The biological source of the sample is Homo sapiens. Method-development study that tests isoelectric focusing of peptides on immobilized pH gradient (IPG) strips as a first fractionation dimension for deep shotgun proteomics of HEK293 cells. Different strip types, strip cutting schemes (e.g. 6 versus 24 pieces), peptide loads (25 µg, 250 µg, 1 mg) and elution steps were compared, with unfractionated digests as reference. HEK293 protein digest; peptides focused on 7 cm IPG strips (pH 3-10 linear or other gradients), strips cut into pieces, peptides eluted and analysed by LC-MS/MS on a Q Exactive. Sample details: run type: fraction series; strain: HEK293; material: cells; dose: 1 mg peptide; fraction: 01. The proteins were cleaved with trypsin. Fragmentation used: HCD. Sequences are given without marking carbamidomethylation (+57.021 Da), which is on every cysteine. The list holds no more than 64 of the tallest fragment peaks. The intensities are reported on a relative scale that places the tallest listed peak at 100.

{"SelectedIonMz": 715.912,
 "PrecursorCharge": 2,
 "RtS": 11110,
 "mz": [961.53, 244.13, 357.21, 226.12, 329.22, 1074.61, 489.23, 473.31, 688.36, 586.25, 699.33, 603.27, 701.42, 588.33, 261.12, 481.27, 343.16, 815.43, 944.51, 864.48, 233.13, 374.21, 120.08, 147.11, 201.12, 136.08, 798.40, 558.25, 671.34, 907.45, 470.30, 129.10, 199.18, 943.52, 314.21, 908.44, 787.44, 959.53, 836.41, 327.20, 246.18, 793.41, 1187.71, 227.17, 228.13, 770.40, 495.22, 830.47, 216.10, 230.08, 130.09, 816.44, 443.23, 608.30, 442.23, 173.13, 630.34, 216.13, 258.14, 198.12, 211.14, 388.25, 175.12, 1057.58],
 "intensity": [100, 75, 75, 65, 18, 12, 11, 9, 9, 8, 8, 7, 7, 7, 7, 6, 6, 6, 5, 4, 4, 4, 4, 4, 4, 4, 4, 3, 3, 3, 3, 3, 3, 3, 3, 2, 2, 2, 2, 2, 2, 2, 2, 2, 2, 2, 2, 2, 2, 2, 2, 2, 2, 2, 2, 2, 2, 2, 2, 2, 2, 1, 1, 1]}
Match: (+43.01)-SLLIPYLDNLVK, 99%
Molecular formula: C67H111N15O19; Theoretical neutral mass: 1429.8181 Da; Intensity explained: 84%; Bond coverage: 9 of 11; Protein: Importin-5 (IPO5, O00410); Location: 476-487; Residues whose order the peaks leave open: S1-L2, N9-L10
Assignments: 961.53 y8, 244.13 b2, 357.21 b3, 226.12 b2-18, 329.22 a3, 1074.61 y9, 489.23 internal PYLD, 473.31 y4, 603.27 internal PYLDN, 701.42 y6, 588.33 y5, 261.12 internal PY, 481.27 y8^2, 343.16 internal LDN, 944.51 y8-17, 864.48 y7, 233.13 internal PY-28, 374.21 internal IPY, 147.11 y1, 136.08 Imm-Y, 470.30 b4, 129.10 y1-18, 199.18 internal LL-28, 943.52 y8-18, 327.20 internal NLV, 246.18 y2, 1187.71 y10, 227.17 internal LL, 228.13 internal NL, 230.08 internal DN, 130.09 y1-17, 442.23 internal DNLV, 216.13 a2, 211.14 internal IP, 1057.58 y9-17